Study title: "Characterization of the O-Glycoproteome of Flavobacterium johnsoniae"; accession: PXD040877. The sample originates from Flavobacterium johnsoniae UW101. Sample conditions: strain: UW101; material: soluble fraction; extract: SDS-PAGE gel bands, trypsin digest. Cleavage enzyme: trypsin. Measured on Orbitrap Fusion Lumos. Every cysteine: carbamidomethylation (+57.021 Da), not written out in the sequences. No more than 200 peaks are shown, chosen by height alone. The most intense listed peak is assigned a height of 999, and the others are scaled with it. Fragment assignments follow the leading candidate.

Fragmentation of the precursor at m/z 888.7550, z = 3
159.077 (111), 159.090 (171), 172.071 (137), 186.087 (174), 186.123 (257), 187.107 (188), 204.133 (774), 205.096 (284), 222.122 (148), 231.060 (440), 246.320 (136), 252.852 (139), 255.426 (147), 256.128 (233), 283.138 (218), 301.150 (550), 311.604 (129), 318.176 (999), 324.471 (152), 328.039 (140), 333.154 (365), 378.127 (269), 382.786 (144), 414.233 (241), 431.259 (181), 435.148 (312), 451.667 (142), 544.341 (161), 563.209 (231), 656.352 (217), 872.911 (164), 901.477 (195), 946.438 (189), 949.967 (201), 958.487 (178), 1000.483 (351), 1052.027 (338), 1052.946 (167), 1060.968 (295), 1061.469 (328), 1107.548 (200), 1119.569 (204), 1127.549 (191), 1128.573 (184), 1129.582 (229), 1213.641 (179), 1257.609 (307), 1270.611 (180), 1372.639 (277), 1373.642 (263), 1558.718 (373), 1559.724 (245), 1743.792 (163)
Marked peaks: 318.176 is y3 | 204.133 is y2 | 301.150 is y3-NH3 | 231.060 is b2 | 333.154 is int(FGQ) | 1061.469 is b17++ isotope | 435.148 is b4 | 1060.968 is b17++ | 205.096 is int(FG) | 378.127 is b3 | 186.123 is y2-H2O | 414.233 is y4-NH3 | 563.209 is b5 | 187.107 is y2-NH3 | 431.259 is y4 | 958.487 is y16++ | 186.087 is int(GQ) | 159.090 is imm W | 544.341 is y5 | 172.071 is int(NG)
Assignment: DDFGQWDEKNQRPELFDILNGK, probability 90%
PTMs: none
Precursor error: -6.9 ppm
Protein: Sulfate adenylyltransferase subunit 2 (Fjoh_1502, A5FJT4)
Location: 151-172
Taxon: Flavobacterium johnsoniae
Neutral mass: 2663.243 Da
Order not shown by the fragments: D7-D17, G21-K22